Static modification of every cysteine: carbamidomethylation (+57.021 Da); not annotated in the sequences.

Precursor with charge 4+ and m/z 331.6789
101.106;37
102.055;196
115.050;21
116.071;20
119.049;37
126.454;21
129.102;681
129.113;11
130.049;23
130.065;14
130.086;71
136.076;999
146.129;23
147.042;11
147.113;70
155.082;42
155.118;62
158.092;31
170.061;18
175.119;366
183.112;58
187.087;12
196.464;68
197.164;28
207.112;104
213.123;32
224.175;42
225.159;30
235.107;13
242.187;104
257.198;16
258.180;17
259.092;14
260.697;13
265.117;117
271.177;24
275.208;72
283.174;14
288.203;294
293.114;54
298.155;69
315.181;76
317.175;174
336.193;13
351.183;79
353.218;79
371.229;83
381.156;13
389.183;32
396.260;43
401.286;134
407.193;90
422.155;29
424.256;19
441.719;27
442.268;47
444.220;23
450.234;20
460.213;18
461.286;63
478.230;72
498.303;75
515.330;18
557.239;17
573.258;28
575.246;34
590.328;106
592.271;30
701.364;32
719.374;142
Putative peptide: KLEAYEEWKK
Probability correct: 0.99
Close rivals: -
Modified residues: none
Chemical formula: C62H94N14O18
Calculated mass: 1322.6871 Da
Precursor error: -0.4 ppm
Cleavages seen: 8 of 9
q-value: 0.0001
Measured neutral mass: 1322.686 Da
Order not shown by the fragments: K1-L2
Interpreted peaks: y1 (147.113), y2 (275.208), y3 (461.286), y4 (590.328), y5 (719.374), y6(2+) (441.719), b2 (242.187), b3 (371.229), b4 (442.268), y1-H2O (129.102), y1-NH3 (130.086), y2-H2O (257.198), y2-NH3 (258.180), y5-H2O (701.364), y5-H2O(2+) (351.183), b2-H2O (224.175), b2-NH3 (225.159), b3-H2O (353.218), b4-H2O (424.256), b4-NH3(2+) (213.123), a1 (101.106), internal YEE (422.155), E immonium (102.055), Y immonium (136.076)
Probable co-eluting peptide: KYDANLIR, charge 3, m/z 331.52; its peaks: y1 (175.119), y2 (288.203), y3 (401.286), b3 (407.193), b4 (478.230), y4 (515.330), b5 (592.271)

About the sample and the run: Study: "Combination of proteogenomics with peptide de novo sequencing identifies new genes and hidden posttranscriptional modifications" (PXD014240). The sample was prepared from Sordaria macrospora. Conditions of this sample: strain: R19027 (wild type); genotype: wild type; genome: PRJNA391581; material: mycelium; time: 7 days; medium: BMM liquid medium; method: trypsin digestion, pH 8. enzyme=trypsin.